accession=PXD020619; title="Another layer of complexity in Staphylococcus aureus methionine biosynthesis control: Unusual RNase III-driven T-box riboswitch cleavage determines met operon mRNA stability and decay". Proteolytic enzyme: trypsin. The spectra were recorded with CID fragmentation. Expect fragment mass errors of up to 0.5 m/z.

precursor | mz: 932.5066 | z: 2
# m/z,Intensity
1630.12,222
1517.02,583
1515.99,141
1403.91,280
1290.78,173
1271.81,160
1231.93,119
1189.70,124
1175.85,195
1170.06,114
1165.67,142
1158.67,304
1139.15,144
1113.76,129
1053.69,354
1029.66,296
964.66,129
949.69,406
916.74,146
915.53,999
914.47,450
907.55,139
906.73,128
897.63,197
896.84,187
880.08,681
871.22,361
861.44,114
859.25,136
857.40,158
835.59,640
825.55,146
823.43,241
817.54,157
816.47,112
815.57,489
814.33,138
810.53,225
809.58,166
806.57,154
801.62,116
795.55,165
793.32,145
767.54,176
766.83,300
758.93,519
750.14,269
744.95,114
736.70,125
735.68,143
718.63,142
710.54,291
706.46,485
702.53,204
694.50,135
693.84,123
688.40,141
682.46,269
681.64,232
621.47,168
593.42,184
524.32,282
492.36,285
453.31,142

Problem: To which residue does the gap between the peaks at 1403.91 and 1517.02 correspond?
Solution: That is a gap of 113.11, so it matches leucine or isoleucine (L/I) (residue mass 113.08).

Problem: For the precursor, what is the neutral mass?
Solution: 1862.999 Da. Working: subtract the proton mass 1.00728 from the m/z, then multiply by 2.

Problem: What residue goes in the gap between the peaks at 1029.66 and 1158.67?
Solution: Spacing 129.01 -> glutamate (E), residue mass 129.04.

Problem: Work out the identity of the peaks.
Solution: y8 = 915.53; y9 +N = 1029.66; y10 +E = 1158.67; y11 +I = 1271.81; y14 2+ +K(+8.01)EL = 825.55; b5 = 593.42; b6 +I = 706.46; b7 +E = 835.59; b8 +N = 949.69; b10 +PE = 1175.85; b11 +D = 1290.78; b12 +L = 1403.91; b12 2+ = 702.53; b13 +L = 1517.02; b14 +L = 1630.12; b14 2+ = 815.57; b15 2+ +E = 880.08; y8-H2O = 897.63; b7-H2O = 817.54

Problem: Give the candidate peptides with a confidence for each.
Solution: TIK(+8.01)ELIENPEDLLLES - 0.99

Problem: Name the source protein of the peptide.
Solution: Dihydrolipoyllysine-residue succinyltransferase component of 2-oxoglutarate dehydrogenase complex (odhB, Q99U75), residues 407 to 422.

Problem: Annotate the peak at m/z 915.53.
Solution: m/z 915.53 is labelled y8, which refers to the last 8 residues (PEDLLLES), charge 1+.

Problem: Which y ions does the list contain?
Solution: y8, y9, y10, y11 and y14.